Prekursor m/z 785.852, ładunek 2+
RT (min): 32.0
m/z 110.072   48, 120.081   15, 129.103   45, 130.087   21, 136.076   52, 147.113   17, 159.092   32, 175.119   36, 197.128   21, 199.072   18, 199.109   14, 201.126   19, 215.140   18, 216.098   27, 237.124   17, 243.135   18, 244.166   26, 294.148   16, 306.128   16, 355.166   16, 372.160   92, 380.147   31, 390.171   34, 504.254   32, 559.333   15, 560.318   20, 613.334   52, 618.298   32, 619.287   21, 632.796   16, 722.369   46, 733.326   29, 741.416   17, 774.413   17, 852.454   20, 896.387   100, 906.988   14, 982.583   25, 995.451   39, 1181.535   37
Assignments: 175.12 = y1; 504.25 = y4; 618.30 = y5; 733.33 = y6; 896.39 = y7; 995.45 = y8; 1181.54 = y9; 243.14 = b2; 390.17 = b3; 372.16 = b3-H2O; 215.14 = a2; 216.10 = SQ internal; 136.08 = immonium Y; 159.09 = immonium W
Shortlist:
1. ELM(ox)WVYDNSQNR (confidence 0.99)
Molecular formula: C67H99N19O23S
Calculated mass: 1569.6882 Da
Share of listed intensity explained: 49%
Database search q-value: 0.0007
Protein match: DNA topoisomerase 2 (Top2, P15348)
Residues: 39-50

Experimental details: The sample was obtained from Drosophila melanogaster. S2 cells transfected with HA- or Flag-tagged Gox; RIPA lysis; immunoprecipitation with antibody magnetic beads; digestion; nanoLC C18 with LTQ-Orbitrap Velos Pro (CID, experiment 1) or Orbitrap Eclipse with Aurora column (HCD, experiments 2-3), data-dependent. Digestion protease: trypsin.